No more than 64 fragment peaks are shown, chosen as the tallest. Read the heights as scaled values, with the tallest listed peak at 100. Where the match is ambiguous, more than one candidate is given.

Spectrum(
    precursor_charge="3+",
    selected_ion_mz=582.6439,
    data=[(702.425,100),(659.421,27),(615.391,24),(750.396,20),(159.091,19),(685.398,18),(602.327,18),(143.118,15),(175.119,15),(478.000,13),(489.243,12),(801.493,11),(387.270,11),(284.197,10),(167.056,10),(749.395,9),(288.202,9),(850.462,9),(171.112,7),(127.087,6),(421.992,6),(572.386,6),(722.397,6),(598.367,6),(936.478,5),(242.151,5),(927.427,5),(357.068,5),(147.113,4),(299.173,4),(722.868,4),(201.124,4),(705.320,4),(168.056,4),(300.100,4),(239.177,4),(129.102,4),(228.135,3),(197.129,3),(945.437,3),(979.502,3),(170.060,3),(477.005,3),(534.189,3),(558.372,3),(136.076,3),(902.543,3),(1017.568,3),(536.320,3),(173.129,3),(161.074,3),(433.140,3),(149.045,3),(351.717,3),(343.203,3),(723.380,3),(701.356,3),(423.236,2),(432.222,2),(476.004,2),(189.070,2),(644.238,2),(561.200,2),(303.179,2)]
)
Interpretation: GLIQGMEDTVSGK(carb)VIR [90%]
Precursor error: -2.5 ppm
Cleavages seen: 11 of 15
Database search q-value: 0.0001
Species: Pseudomonas aeruginosa
What each peak is: 143.118 a2, 161.074 GM-CO internal, 171.112 b2, 173.129 TV-CO internal, 175.119 y1, 189.070 GM internal, 201.124 TV internal, 242.151 IQ internal, 284.197 b3, 288.202 y2, 299.173 IQG internal, 343.203 y6-NH3²⁺, 351.717 y6²⁺, 387.270 y3, 433.140 GMED internal, 558.372 y4, 598.367 y5-NH3, 615.391 y5, 685.398 y6-NH3, 702.425 y6, 722.868 y13-H2O²⁺, 801.493 y7, 902.543 y8, 927.427 b9-H2O, 945.437 b9, 1017.568 y9

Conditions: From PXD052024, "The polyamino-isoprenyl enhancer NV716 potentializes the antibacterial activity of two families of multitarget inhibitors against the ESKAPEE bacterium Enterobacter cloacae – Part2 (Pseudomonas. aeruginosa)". Sample from Pseudomonas aeruginosa BWHPSA046. Target proteins of the cyclophostin/cyclipostin analog inhibitor probe CyC32yne were captured from a total lysate of Pseudomonas aeruginosa PAO1 by click-chemistry activity-based protein profiling. Probe-treated lysate was compared with a DMSO control lysate by label-free proteomics. Recorded for this sample: strain: PAO1; material: total cell lysate; extract: streptavidin enrichment of desthiobiotin-clicked proteins. Proteolytic enzyme: trypsin. The data come from Q Exactive Plus. Note that fragments of known charge are reported as if singly charged.